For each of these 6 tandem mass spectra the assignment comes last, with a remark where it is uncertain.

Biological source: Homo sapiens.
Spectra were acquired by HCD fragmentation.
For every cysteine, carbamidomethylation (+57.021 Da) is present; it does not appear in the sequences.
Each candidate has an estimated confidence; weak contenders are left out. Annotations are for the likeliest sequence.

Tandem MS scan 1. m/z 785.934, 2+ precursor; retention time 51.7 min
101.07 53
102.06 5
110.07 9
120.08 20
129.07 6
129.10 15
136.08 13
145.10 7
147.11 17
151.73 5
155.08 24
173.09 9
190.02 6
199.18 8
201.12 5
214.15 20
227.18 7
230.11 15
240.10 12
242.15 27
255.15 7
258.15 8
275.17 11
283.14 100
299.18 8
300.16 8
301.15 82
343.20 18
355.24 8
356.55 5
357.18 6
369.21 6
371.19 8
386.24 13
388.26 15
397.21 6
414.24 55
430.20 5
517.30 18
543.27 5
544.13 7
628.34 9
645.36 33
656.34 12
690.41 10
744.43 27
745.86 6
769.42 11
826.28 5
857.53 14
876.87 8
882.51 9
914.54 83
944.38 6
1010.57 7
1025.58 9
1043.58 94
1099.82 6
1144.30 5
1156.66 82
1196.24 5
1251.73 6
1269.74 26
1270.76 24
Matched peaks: y1 at 147.11, y2 at 275.17, y3 at 388.26, y4 at 517.30, y5 at 645.36, y6 at 744.43, y8 at 914.54, y9 at 1043.58, y10 at 1156.66, y11 at 1269.74, b2 at 173.09, b3 at 301.15, b4 at 414.24, y1-18 at 129.10, y2-17 at 258.15, y5-17 at 628.34, y9-18 at 1025.58, y11-18 at 1251.73, y12-18^2 at 690.41, b2-18 at 155.08, b3-18 at 283.14, b4-17 at 397.21, a2 at 145.10, a4 at 386.24, internal LL-28 at 199.18, internal QL-28 at 214.15, internal LL at 227.18, internal TQ at 230.11, internal QL at 242.15, internal LEG at 300.16, internal TQL at 343.20, internal QLL at 355.24, internal VQE at 357.18, internal QEL at 371.19, imm Q at 101.07, imm E at 102.06
Plausible peptides:
  ATQLLEGLVQELQK as its M+1 isotope (good, 90%)
Explained intensity: 80%

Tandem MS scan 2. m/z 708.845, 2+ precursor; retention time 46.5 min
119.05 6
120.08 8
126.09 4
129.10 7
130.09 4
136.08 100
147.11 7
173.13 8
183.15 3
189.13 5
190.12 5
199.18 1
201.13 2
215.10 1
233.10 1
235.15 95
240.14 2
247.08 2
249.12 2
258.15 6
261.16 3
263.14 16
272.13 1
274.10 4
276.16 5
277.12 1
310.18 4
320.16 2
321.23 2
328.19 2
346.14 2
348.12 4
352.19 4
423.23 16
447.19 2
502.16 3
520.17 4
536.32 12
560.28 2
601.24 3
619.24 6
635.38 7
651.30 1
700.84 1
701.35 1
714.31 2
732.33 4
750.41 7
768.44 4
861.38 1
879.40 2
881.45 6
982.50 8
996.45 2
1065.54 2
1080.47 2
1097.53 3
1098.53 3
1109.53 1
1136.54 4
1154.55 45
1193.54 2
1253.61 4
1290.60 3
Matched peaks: y1 at 147.11, y2 at 276.16, y3 at 423.23, y4 at 536.32, y5 at 635.38, y6 at 750.41, y7 at 881.45, y8 at 982.50, y9 at 1097.53, y10 at 1154.55, y11 at 1253.61, b2 at 263.14, b3 at 320.16, y1-18 at 129.10, y1-17 at 130.09, y2-18 at 258.15, y10-18 at 1136.54, a2 at 235.15, internal DV at 215.10, internal TM at 233.10, internal MD at 247.08, internal FE-28 at 249.12, internal LF at 261.16, internal VGD at 272.13, internal GDT at 274.10, internal FE at 277.12, internal DVL at 328.19, internal MDV at 346.14, internal DTM at 348.12, internal TMDV at 447.19, imm F at 120.08, imm Y at 136.08, y9 13C at 1098.53
Plausible peptides:
  YVGDTMDVLFEK (firm, 99%)
Explained intensity: 81%

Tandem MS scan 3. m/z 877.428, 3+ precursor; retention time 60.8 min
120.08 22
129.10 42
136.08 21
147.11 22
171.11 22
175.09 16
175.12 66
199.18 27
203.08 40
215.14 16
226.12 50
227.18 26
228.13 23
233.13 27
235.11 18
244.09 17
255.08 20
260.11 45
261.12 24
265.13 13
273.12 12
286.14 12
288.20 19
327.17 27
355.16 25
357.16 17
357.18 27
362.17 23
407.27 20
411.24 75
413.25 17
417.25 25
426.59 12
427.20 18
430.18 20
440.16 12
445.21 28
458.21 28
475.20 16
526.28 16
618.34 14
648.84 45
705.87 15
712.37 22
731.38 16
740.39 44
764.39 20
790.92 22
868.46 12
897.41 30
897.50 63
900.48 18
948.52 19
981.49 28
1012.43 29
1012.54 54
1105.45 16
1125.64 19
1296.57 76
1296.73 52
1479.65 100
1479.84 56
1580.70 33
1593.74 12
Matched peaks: y1 at 175.12, y3 at 411.24, y4 at 526.28, b2 at 203.08, b3 at 260.11, b5 at 475.20, a2 at 175.09, imm Y at 136.08
Plausible peptides:
  MAGTNPYTTITPQEIN[+0.9840]GKWDHVR (fair, 70%)
  MAGTNPYTTITPQ[+0.9840]EINGKWDHVR (speculative, 15%)

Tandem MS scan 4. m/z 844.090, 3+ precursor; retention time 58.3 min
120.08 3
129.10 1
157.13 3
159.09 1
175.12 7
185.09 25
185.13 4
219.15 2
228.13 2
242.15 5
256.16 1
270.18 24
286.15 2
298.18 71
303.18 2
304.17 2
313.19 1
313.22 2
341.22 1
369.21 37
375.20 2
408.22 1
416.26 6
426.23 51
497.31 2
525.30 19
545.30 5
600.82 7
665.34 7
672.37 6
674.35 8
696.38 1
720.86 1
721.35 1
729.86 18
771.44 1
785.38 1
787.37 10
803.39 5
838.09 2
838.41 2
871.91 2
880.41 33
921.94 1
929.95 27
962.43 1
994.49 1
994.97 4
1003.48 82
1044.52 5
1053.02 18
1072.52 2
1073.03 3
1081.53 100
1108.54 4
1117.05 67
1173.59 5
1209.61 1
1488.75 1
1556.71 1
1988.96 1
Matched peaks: y1 at 175.12, y2 at 303.18, y3 at 416.26, y4 at 545.30, y5 at 674.35, y6 at 803.39, y8 at 1044.52, y9^2 at 600.82, y10^2 at 665.34, y11^2 at 729.86, y12^2 at 787.37, y13^2 at 880.41, y14^2 at 929.95, y15^2 at 1003.48, y16^2 at 1053.02, y17^2 at 1081.53, y18^2 at 1117.05, y19^2 at 1173.59, b2 at 185.09, b3 at 298.18, b4 at 369.21, b5 at 426.23, b6 at 525.30, b7 at 672.37, b8 at 771.44, y2-17 at 286.15, y6-18 at 785.38, y11-18^2 at 720.86, y11-17^2 at 721.35, y12-17 at 1556.71, y13-17^2 at 871.91, y15-18^2 at 994.49, y15-17^2 at 994.97, y17-18^2 at 1072.52, y18-17^2 at 1108.54, b5-18 at 408.22, a3 at 270.18, a4 at 341.22, a6 at 497.31, precursor-18^3 at 838.09, precursor-17^3 at 838.41, internal AL-28 at 157.13, internal AL at 185.13, internal AGV at 228.13, internal IQ at 242.15, internal ALA at 256.16, internal GVF at 304.17, internal ALAG at 313.19, internal AGVF at 375.20, imm F at 120.08, imm W at 159.09, y17-18^2 13C at 1073.03
Plausible peptides:
  [+42.0106]-AALAGVFVWDEERIQEEELQR (firm, 99%)
Explained intensity: 98%

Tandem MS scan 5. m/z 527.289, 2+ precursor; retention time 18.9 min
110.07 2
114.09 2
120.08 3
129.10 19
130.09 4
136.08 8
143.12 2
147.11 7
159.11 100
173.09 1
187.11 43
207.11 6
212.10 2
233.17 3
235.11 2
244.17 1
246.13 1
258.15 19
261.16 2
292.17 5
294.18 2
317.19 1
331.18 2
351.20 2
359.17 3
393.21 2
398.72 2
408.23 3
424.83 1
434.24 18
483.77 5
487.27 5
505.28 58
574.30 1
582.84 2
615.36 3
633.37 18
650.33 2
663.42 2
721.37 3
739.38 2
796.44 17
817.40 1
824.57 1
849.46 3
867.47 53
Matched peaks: y1 at 147.11, y2 at 294.18, y3 at 351.20, y4 at 408.23, y5 at 505.28, y6 at 633.37, y6^2 at 317.19, y7 at 796.44, y7^2 at 398.72, y8 at 867.47, y8^2 at 434.24, y9^2 at 483.77, b2 at 187.11, b3 at 258.15, y1-18 at 129.10, y1-17 at 130.09, a2 at 159.11, internal AY-28 at 207.11, internal PGG at 212.10, internal AY at 235.11, internal YK at 292.17, internal PGGF at 359.17, imm F at 120.08, imm Y at 136.08
Plausible peptides:
  SVAYKPGGFK (firm, 99%)
Explained intensity: 90%

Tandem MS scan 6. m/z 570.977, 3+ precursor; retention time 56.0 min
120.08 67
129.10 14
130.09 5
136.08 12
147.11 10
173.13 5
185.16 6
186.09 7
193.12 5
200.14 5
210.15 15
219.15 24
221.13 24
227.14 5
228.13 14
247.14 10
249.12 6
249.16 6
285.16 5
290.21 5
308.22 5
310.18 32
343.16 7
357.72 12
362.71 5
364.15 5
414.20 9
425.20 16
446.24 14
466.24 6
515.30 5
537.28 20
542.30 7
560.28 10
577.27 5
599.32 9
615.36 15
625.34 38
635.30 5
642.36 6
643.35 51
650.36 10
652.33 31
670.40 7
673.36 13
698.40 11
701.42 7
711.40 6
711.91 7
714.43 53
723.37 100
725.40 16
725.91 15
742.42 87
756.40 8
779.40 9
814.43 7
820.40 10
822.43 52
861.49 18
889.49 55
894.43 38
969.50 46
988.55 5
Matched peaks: y1 at 147.11, y2 at 310.18, y3 at 425.20, y5 at 652.33, y6 at 723.37, y7 at 822.43, y8 at 969.50, b6 at 542.30, b7 at 643.35, b8 at 742.42, b9 at 889.49, b10 at 988.55, y1-18 at 129.10, y1-17 at 130.09, y5-17 at 635.30, b7-18 at 625.34, b8-17 at 725.40, b8-18^2 at 362.71, a7 at 615.36, a8 at 714.43, a9 at 861.49, internal AN at 186.09, internal NL-28 at 200.14, internal VF-28 at 219.15, internal NL at 228.13, internal VF at 247.14, internal NLD at 343.16, internal ANLD at 414.20, imm F at 120.08, imm Y at 136.08
Plausible peptides:
  AGRLGSTVFVANLDYK (firm, 99%)
Explained intensity: 72%